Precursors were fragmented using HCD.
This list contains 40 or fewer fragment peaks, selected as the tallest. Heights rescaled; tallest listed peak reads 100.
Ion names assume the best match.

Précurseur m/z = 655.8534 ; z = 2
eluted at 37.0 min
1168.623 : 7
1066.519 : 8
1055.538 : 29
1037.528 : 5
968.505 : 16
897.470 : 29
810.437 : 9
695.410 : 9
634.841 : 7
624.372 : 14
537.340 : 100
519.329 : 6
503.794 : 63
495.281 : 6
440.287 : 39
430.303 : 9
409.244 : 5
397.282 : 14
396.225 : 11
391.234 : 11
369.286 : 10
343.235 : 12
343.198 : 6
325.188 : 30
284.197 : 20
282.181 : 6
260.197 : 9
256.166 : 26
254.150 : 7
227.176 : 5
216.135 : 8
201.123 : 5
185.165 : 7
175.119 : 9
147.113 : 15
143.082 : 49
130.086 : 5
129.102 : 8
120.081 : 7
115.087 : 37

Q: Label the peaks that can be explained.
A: a1 (115.087) | y1-H2O (129.102) | y1-NH3 (130.086) | b1 (143.082) | y1 (147.113) | internal LS (201.123) | b2 (256.166) | b3-H2O (325.188) | b3 (343.198) | y3 (343.235) | internal PPPV (391.234) | b4-H2O (396.225) | y4 (440.287) | y5 (537.340) | y6 (624.372) | y7 (695.410) | y8 (810.437) | y9 (897.470) | y10 (968.505) | y11-H2O (1037.528) | y11 (1055.538) | y12 (1168.623)

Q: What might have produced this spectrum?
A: (+43.01)-VLSASDASPPPVK (confidence 99%)

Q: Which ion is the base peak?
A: The ion at m/z 537.340 is y5, corresponding to the last 5 residues (PPPVK), charge 1+.

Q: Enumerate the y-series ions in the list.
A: y1, y3, y4, y5, y6, y7, y8, y9, y10, y11 and y12.